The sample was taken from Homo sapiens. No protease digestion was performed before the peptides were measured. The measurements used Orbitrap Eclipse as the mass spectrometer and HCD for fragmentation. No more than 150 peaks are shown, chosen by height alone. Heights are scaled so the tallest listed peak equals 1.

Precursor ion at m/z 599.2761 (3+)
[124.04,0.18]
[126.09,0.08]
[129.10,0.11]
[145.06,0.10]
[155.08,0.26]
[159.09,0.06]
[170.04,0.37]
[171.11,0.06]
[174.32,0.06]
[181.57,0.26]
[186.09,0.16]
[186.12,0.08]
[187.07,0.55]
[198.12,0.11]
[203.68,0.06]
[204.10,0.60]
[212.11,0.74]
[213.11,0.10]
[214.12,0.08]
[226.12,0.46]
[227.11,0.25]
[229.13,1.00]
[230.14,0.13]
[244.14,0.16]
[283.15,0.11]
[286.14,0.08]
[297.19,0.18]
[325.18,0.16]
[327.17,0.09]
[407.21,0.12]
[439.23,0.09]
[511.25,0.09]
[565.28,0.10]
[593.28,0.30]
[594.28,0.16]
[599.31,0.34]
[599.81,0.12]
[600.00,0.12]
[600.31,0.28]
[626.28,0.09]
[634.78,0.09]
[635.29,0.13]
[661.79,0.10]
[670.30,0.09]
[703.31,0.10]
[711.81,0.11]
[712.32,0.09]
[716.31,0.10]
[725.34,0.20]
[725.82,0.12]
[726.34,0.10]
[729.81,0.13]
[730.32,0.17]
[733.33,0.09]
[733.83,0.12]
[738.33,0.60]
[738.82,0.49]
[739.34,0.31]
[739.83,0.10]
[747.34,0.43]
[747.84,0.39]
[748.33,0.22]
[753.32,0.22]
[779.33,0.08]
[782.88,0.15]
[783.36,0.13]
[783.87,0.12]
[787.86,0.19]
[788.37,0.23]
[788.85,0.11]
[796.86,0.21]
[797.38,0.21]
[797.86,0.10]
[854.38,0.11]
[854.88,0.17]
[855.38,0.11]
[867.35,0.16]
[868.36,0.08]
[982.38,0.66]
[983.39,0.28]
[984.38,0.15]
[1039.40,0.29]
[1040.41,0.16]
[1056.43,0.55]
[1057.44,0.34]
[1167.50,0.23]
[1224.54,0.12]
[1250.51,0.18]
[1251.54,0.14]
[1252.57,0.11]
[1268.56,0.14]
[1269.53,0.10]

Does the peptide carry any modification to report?
Yes. Modification list: carbamidomethylation on C5.

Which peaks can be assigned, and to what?
- y2, 204.10
- y15^2, 854.88
- b2, 244.14
- b3, 407.21
- b4, 593.28
- b5, 753.32
- b6, 867.35
- b7, 982.38
- b8, 1039.40
- b9, 1167.50
- b10, 1268.56
- b10^2, 634.78
- b12^2, 711.81
- b13^2, 747.34
- b14^2, 796.86
- y2-18, 186.09
- y2-17, 187.07
- y3-17, 286.14
- y6-17, 511.25
- b2-17, 227.11
- b10-18, 1250.51
- b10-17, 1251.54
- b10-17^2, 626.28
- b12-17^2, 703.31
- b13-18^2, 738.33
- b14-18^2, 787.86
- b14-17^2, 788.37
- internal PG, 155.08
- internal AV, 171.11
- internal GK, 186.12
- internal PGA, 226.12
- internal PGAV, 325.18
- internal TPGA, 327.17
- internal PGAVN, 439.23
- imm W, 159.09
- b13-18^2 iso1, 738.82
- b13^2 iso1, 747.84
- y15^2 iso1, 855.38
- b6 iso1, 868.36
- b7 iso1, 983.39
- b8 iso1, 1040.41

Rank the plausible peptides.
SRYWC[Carbamidomethyl]NDGKTPGAVNA - 99%

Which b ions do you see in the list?
b2, b3, b4, b5, b6, b7, b8, b9, b10, b12, b13 and b14.